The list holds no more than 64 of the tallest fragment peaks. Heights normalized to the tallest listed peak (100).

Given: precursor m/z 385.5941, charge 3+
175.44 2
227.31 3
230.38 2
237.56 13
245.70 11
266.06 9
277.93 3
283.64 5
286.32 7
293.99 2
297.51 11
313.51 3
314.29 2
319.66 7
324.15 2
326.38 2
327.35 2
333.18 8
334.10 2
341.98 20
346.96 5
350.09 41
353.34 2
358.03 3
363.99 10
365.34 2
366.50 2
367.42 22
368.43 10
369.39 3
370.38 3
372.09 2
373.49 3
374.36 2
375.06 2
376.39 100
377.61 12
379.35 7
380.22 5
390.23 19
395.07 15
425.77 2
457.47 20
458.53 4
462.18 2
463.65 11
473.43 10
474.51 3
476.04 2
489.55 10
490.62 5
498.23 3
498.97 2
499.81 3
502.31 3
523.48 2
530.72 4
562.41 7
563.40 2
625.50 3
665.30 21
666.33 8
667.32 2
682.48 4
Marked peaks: 376.39 y1+; 473.43 y2+; 237.56 y2++; 266.06 y3++; 350.09 y5++; 457.47 b2+; 625.50 b4+; 682.48 b5+; 341.98 b5++; 390.23 b6++; 458.53 b2+ isotope; 474.51 y2+ isotope
Top hit: K(tmt)VPAGPK(tmt), probability 0.30; else none of these, probability 0.70

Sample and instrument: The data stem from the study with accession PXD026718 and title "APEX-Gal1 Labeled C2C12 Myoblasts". This sample is of Mus musculus origin. Lysate methanol-precipitated, dissolved in urea, reduced with TCEP, alkylated with iodoacetamide, biotinylated proteins enriched on streptavidin beads, trypsin digested, TMT labeled and pooled; EASY PepMap RSLC C18 nanoLC on Orbitrap Fusion Tribrid. Proteolytic enzyme: trypsin. Setup: Orbitrap Fusion, CID. Fragment tolerance: 0.5 m/z.